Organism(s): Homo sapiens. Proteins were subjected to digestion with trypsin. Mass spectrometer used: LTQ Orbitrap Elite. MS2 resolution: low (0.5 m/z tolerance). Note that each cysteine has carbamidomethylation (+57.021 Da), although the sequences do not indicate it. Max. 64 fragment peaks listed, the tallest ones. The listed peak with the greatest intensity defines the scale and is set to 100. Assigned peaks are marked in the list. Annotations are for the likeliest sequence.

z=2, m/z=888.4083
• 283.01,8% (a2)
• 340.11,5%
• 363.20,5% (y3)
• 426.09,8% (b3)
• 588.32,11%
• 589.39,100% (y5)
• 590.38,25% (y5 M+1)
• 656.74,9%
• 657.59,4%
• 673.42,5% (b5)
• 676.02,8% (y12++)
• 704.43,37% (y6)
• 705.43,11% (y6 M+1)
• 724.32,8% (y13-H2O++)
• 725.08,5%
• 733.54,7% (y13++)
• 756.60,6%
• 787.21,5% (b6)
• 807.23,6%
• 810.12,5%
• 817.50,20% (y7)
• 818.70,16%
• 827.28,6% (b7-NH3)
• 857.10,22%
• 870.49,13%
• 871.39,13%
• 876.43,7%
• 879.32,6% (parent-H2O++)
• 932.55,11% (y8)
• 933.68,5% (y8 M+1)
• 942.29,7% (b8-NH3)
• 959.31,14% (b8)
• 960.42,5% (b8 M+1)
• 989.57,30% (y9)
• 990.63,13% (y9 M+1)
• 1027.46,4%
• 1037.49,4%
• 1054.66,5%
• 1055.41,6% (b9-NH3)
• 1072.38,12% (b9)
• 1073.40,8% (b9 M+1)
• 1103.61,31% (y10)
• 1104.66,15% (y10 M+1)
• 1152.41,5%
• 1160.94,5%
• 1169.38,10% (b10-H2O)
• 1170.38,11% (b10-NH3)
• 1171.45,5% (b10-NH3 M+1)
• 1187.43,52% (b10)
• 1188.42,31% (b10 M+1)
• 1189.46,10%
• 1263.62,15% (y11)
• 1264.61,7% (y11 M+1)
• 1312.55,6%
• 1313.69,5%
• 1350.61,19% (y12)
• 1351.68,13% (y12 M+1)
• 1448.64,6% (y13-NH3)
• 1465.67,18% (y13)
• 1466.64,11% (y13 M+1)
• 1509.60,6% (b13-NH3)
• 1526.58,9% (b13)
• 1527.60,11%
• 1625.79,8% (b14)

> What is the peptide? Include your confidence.
YFDSCNGDLDPEIVK[Label:2H(4)] - 0.99

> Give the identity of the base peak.
At m/z 589.39 the ion is y5, which denotes the last 5 residues (PEIVK), charge 1+.

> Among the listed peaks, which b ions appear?
b3, b5, b6, b8, b9, b10, b13 and b14.

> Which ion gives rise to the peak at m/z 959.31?
The peak at m/z 959.31 is assigned to b8, which represents the first 8 residues (YFDSCNGD), charge 1+.